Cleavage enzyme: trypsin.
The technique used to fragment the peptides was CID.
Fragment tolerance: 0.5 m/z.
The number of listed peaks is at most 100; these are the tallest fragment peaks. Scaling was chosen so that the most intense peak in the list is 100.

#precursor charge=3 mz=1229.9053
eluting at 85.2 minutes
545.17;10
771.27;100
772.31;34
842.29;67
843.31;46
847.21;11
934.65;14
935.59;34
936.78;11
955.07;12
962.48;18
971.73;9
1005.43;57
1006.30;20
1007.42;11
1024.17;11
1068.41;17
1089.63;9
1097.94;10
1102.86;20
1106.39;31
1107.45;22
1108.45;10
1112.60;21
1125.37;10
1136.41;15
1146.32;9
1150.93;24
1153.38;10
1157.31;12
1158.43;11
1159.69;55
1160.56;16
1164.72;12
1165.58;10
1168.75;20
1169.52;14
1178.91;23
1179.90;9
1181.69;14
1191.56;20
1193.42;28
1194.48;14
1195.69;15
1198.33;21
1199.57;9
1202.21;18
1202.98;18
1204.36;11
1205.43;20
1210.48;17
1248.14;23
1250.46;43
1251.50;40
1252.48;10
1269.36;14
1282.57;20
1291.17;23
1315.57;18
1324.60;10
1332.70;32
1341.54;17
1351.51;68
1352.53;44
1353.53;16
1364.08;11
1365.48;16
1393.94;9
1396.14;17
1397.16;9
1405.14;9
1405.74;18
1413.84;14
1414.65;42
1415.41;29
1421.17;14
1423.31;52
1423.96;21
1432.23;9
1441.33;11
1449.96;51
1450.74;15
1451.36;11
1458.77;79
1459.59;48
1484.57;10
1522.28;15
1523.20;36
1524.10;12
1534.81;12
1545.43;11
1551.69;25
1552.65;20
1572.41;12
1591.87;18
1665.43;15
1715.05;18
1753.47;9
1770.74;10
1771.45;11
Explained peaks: none made
Peptide: none found
Measured neutral mass: 3686.694 Da